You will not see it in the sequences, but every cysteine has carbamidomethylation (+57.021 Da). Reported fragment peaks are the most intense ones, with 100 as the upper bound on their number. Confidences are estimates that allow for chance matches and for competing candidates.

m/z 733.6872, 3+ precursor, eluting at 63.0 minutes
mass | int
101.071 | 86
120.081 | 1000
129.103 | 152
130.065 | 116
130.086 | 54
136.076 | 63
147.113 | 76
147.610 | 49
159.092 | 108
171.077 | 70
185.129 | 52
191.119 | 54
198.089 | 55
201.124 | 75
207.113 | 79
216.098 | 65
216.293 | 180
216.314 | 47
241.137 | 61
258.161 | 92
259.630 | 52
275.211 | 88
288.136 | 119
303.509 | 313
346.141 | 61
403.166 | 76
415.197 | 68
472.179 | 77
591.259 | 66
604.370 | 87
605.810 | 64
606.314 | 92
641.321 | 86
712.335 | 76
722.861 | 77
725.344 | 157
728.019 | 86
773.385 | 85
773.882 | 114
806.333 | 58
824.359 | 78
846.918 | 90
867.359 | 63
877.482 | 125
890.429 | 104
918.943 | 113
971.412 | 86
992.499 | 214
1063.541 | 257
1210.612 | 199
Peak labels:
ion	m/z
a1	101.071
F immonium	120.081
y1-18	129.103
y1-17	130.086
y1	147.113
W immonium	159.092
b2-18	198.089
b2	216.098
y2	275.211
b3-17	346.141
b4-17	403.166
y5	604.370
y10^2+	605.810
y10^2+ 13C	606.314
y12^2+	722.861
precursor-17^3+	728.019
y13^2+	773.385
y13^2+ 13C	773.882
b8-18	824.359
y14^2+	846.918
y7	877.482
y15^2+	890.429
y16^2+	918.943
y8	992.499
y9	1063.541
y10	1210.612
Assignment: QSFGSFTSFFADSWSELKK
Probability: 99%
Other possibilities: none in contention
Calculated mass: 2198.0320 Da
Precursor mass error: +3.5 ppm
Cleavages seen: 13 of 18
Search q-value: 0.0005
Residues the ladder does not order: Q1-S2, S8-F9, S13-W14, S15-L17

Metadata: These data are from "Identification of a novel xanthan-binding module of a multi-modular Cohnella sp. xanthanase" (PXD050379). The specimen is from Cohnella sp. Recorded for this sample: strain: 56 VKM B-36720; genome: JAZDQE000000000; material: culture supernatant (secretome); extract: in-gel tryptic digest. Protein cleavage by trypsin. Instrument: Q Exactive HF; fragmentation: HCD.